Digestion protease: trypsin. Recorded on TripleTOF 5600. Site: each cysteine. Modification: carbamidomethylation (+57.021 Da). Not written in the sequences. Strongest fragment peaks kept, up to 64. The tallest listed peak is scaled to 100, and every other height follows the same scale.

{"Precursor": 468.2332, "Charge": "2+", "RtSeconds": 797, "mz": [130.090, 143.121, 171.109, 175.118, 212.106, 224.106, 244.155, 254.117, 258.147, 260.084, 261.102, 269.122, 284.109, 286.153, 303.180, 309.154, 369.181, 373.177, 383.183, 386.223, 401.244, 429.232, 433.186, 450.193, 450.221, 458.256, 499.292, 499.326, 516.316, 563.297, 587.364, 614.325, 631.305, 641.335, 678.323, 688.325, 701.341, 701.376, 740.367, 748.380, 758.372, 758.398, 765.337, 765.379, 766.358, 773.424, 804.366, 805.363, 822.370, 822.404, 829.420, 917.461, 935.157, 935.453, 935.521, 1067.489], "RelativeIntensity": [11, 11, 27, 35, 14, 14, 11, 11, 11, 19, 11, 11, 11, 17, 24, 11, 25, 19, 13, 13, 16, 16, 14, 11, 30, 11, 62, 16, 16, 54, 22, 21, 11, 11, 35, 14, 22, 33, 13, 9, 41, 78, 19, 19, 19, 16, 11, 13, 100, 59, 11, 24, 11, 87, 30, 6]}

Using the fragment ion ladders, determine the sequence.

The neutral mass of the precursor (m/z 468.2332, 2+) is 934.452 Da.

y series from the C-terminal end, starting value H2O + H+ (19.018):
y1 175.118: +156.100 = R
y2 303.180: +128.062 = Q
y3 450.221: +147.041 = M(+15.99)
y4 563.297: +113.076 = L/I
y5 678.323: +115.026 = D
y7 822.370: +144.047 = possibly G + S (order not shown)
Delta mass, final y ion to intact peptide (MH+): 113.09 = L/I

b series, read from the N-terminus, beginning at a proton (1.007):
b 258.147: +257.140 = possibly E + K, or R + T (order not shown)
b 373.177: +115.030 = D

Reading, N- to C-terminus: L<gap 144.047>DLM[+15.9949]QR (unresolved stretches are given as masses). L stands for leucine or isoleucine, which have the same mass.

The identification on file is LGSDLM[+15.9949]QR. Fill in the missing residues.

144.047 Da is GS, whose residues add up to 144.053.
Total: 934.454 Da calculated, 934.452 Da from the precursor.

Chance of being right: 0.99
Interpreted peaks: y1 (175.12); b3 (258.15); y2-NH3 (286.15); y2 (303.18); b4 (373.18); y6^2+ (383.18); y3-NH3 (433.19); y3 (450.22); y4 (563.30); y5-CH4SO (614.33); y5 (678.32); y7-H2O (804.37); y7-NH3 (805.36); y7 (822.37)